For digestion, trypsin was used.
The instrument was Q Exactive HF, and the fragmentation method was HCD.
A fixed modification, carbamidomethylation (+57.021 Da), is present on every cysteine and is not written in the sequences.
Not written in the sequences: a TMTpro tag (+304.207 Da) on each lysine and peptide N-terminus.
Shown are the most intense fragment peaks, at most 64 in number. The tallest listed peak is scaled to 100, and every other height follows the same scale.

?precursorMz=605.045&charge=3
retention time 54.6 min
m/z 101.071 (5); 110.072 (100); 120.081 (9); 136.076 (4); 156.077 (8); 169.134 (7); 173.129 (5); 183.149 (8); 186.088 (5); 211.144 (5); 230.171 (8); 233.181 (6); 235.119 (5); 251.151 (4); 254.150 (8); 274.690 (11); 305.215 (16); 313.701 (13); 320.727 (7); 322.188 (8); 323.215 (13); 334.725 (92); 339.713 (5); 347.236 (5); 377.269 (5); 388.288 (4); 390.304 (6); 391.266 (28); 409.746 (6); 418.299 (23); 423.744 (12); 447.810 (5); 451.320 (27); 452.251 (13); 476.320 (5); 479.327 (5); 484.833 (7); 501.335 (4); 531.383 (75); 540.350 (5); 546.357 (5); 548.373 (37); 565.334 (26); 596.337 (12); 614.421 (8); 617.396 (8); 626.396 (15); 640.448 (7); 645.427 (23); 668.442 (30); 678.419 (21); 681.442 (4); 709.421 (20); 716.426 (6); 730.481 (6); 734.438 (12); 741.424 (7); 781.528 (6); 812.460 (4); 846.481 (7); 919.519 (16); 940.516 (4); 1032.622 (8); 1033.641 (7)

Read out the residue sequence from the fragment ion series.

The precursor's neutral mass is 1812.113 Da, given m/z 605.045 and charge 3+.

y-ion series, C-terminus onward, starting at 19.018 (water plus a proton):
y1 451.320: +432.302 = K(+304.21)
y2 548.373: +97.053 = P
y? 734.438: +186.065 = a gap (could be W, or A + D, or E + G, in either order)
y? 919.519: +185.081 = a gap (could be A + N, or G + Q, in either order)
Between the last y ion and the whole peptide (MH+): 893.60 = an unread stretch

b ions, from the N-terminus, starting at a proton (1.007):
b1 418.299: +417.292 = L/I with the terminal +304.21
b2 531.383: +113.084 = L/I
b3 668.442: +137.059 = H
b4 781.528: +113.086 = L/I

Across the two ladders, b 781.528 to the complement of y 919.519: 113.08 = L/I

These steps get as far as LLHLL<185.081><186.065>PK, leaving the gaps open. Leu and Ile weigh the same, so both are written L.

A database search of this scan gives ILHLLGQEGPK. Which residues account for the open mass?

Gap 185.081 -> GQ (185.080)
Gap 186.065 -> EG (186.064)
The peptide's calculated mass is 1812.112 Da.

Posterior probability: 99%
Fragment ions:
110.072  immonium H
334.725  b3 2+
531.383  b2
548.373  y2
668.442  b3
391.266  b4 2+
451.320  y1
418.299  b1
919.519  y6
305.215  whole tag
734.438  y4
274.690  y2 2+
640.448  a3
390.304  a1
716.426  y4-H2O
781.528  b4
447.810  b5 2+
101.071  immonium Q
186.088  int GQ
540.350  b7 2+
476.320  b6 2+
251.151  int LH